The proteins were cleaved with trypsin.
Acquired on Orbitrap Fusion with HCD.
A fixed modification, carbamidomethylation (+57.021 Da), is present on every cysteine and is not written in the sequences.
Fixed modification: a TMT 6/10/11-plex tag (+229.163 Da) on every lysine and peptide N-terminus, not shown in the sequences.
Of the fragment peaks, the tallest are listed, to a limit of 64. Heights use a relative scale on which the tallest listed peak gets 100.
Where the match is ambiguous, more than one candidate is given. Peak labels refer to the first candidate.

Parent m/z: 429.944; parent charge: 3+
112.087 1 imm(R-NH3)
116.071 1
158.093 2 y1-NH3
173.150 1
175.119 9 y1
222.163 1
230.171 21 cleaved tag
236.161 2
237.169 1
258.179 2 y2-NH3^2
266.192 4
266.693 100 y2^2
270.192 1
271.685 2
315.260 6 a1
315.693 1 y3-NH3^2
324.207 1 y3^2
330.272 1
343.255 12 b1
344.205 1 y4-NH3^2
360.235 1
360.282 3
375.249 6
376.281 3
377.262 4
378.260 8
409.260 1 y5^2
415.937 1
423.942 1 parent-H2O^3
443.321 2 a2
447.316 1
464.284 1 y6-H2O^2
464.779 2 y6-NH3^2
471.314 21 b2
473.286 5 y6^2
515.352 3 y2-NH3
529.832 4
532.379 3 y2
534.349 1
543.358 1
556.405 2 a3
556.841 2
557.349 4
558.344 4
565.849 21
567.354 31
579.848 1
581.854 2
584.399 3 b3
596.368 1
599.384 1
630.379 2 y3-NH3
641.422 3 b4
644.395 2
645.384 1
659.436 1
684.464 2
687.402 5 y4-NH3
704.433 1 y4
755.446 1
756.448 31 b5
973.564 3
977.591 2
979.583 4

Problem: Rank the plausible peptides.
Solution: IQIGDKR
Reliability: very strong, 99%

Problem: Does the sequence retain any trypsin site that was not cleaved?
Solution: No cut occurred after K6, so the count is 1.